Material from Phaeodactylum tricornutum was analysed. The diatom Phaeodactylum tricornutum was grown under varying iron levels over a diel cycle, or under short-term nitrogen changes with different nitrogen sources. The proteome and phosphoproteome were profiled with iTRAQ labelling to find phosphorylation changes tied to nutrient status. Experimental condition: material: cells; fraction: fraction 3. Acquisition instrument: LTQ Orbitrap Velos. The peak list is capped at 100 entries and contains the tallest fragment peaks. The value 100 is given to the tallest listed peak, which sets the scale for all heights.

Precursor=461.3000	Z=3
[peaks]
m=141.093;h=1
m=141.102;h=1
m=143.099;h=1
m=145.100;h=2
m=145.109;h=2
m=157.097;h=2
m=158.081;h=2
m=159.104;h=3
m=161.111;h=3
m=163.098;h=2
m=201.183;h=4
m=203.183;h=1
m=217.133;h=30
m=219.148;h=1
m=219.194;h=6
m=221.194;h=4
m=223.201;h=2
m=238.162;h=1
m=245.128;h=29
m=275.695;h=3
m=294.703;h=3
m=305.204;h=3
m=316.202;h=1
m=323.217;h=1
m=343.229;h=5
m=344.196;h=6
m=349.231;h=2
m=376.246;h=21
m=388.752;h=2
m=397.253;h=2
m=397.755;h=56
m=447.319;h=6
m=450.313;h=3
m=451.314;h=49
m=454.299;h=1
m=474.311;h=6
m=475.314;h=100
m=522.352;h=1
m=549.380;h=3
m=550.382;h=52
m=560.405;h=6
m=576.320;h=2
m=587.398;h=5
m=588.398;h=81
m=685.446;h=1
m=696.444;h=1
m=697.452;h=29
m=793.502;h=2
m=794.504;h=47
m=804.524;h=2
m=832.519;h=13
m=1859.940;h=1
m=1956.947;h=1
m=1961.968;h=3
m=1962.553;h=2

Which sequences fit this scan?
{"[+304.2054]-AVIPFVK[+304.2054]": "99%"}

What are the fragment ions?
217.133 = internal-PF-28, 245.128 = internal-PF, 275.695 = y2^2, 344.196 = internal-PFV, 349.231 = y3^2, 376.246 = b1, 397.755 = y4^2, 447.319 = a2, 451.314 = y1, 454.299 = y5^2, 475.314 = b2, 550.382 = y2, 560.405 = a3, 588.398 = b3, 685.446 = b4, 697.452 = y3, 794.504 = y4, 804.524 = a5, 832.519 = b5

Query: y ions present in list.
y1, y2, y3, y4 and y5.

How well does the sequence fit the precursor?
Using the theoretical m/z of 461.3058, one obtains an error of -12.5 ppm.

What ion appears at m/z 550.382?
That peak, m/z 550.382, is y2: the last 2 residues (VK), charge 1+.